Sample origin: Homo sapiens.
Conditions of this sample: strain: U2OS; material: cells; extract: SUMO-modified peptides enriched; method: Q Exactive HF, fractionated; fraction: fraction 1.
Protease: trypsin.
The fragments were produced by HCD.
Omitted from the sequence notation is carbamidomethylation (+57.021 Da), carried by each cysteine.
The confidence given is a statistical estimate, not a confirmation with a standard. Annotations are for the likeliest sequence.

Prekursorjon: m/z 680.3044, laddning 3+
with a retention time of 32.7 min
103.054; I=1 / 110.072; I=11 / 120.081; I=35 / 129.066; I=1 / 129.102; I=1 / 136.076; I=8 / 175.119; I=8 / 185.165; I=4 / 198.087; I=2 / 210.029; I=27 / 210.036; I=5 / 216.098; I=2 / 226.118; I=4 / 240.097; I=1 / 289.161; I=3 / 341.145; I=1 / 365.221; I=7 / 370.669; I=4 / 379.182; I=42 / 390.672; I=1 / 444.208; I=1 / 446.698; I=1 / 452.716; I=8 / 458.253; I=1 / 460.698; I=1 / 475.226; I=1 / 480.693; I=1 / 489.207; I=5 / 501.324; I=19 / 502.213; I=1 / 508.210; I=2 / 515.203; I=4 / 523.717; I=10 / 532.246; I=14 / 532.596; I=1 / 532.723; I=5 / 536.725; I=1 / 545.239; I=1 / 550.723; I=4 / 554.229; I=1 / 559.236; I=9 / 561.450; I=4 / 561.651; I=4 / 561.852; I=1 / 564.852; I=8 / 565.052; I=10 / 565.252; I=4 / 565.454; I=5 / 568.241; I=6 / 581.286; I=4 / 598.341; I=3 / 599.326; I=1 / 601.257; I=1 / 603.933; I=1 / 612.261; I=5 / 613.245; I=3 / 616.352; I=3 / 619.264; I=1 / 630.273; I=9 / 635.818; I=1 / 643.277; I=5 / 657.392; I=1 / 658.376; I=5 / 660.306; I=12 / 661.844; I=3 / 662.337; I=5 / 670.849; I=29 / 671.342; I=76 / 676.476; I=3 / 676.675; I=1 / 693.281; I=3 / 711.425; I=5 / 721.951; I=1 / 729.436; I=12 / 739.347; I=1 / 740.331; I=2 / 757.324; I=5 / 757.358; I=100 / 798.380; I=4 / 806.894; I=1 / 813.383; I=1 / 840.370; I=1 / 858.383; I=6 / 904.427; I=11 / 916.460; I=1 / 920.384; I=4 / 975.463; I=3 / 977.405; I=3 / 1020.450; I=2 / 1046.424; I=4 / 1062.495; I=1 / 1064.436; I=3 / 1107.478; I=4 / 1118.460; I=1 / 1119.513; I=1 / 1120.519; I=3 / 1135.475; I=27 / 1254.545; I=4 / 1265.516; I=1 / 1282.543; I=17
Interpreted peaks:
* 757.358 = y7
* 379.182 = y7^2+
* 120.081 = Imm-F
* 1135.475 = b10
* 1282.543 = b11
* 532.246 = y5
* 660.306 = y6
* 904.427 = y8
* 523.717 = b9-H2O^2+
* 559.236 = b10-H2O^2+
* 452.716 = y8^2+
* 175.119 = y1
* 136.076 = Imm-Y
* 568.241 = b10^2+
* 489.207 = b8^2+
* 643.277 = b5
* 757.324 = b6
* 532.723 = b9^2+
* 370.669 = y7-NH3^2+
* 226.118 = internal PQ
* 1107.478 = a10
* 1046.424 = b9-H2O
* 920.384 = b7
* 1254.545 = a11
* 975.463 = y9
* 977.405 = b8
* 1064.436 = b9
* 289.161 = y2
* 740.331 = y7-NH3
* 198.087 = internal GSA-H2O
* 216.098 = internal GSA
* 1265.516 = b11-NH3
* 1119.513 = y11
* 480.693 = b8-NH3^2+
* 475.226 = y4
* 444.208 = y8-NH3^2+
* 460.698 = b7^2+
* 1062.495 = y10
* 739.347 = y7-H2O
Match: DNRQENYGSAFPQGGENR
Assignment confidence: very high, 99%
Lower-ranked matches: n/a
Precursor mass error: +1.2 ppm | Share of listed intensity explained: 53% | Protein: Zinc finger protein with KRAB and SCAN domains 1 (ZKSCAN1, P17029) | Residues: 254-271 | Organism: Homo sapiens | Observed mass: 2037.891 Da